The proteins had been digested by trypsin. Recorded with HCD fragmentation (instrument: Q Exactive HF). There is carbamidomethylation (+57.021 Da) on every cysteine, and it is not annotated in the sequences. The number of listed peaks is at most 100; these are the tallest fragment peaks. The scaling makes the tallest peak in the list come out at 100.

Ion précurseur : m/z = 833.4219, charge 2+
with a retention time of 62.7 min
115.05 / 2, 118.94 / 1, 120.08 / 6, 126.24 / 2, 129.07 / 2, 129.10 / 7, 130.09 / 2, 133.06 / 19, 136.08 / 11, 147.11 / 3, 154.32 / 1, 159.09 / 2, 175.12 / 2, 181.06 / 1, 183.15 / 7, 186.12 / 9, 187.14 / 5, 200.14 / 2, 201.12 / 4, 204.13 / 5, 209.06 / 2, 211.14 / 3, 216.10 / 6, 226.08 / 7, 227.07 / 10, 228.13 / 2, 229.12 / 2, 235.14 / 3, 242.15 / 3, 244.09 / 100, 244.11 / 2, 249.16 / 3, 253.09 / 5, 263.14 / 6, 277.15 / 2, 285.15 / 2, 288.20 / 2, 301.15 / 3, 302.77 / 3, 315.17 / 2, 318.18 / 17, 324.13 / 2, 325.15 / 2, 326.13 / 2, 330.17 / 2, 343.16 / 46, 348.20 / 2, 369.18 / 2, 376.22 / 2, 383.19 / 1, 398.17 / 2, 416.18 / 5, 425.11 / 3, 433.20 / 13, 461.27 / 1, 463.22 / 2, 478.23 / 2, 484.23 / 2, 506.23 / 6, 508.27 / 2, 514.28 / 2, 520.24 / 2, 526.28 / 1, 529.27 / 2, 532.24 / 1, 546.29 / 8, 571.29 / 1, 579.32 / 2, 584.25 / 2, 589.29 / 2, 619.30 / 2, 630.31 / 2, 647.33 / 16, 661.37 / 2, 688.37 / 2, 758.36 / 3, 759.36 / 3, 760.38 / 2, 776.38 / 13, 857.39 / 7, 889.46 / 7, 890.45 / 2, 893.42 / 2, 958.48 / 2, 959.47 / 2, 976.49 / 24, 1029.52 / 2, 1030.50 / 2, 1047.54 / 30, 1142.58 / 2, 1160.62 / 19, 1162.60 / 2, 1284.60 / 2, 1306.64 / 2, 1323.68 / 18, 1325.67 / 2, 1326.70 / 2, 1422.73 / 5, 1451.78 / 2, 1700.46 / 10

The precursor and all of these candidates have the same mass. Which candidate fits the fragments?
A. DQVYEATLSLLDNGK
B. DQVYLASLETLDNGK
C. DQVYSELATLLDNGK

Final answer: B, DQVYLASLETLDNGK. Totals of matched b and y ions: 11 for A, 18 for B and 11 for C.

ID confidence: firm, 99%
Assigned peaks:
- 244.09: b2
- 343.16: b3
- 1047.54: y10
- 976.49: y9
- 1160.62: y11
- 1323.68: y12
- 318.18: y3
- 647.33: y6
- 433.20: y4
- 776.38: y7
- 136.08: immonium Y
- 227.07: b2-NH3
- 186.12: y2-H2O
- 546.29: y5
- 889.46: y8
- 226.08: b2-H2O
- 129.10: y1-H2O
- 263.14: int. VY
- 506.23: b4
- 216.10: a2
- 1422.73: y13
- 204.13: y2
- 416.18: y4-NH3
- 201.12: int. SL
- 147.11: y1
- 758.36: y7-H2O
- 235.14: int. VY-CO
- 759.36: b7-H2O
- 301.15: y3-NH3
- 249.16: int. YL-CO
- 200.14: int. QV-CO
- 1030.50: y10-NH3
- 890.45: b8
- 478.23: a4
- 959.47: y9-NH3
- 325.15: b3-H2O
- 326.13: b3-NH3
- 277.15: int. YL
- 1306.64: y12-NH3
- 630.31: y6-NH3
- 229.12: int. LD
- 228.13: int. QV
- 958.48: y9-H2O
- 619.30: b5
- 130.09: y1-NH3
- 376.22: int. VYL
- 315.17: a3
- 330.17: int. SLE
- 1029.52: y10-H2O
- 529.27: y5-NH3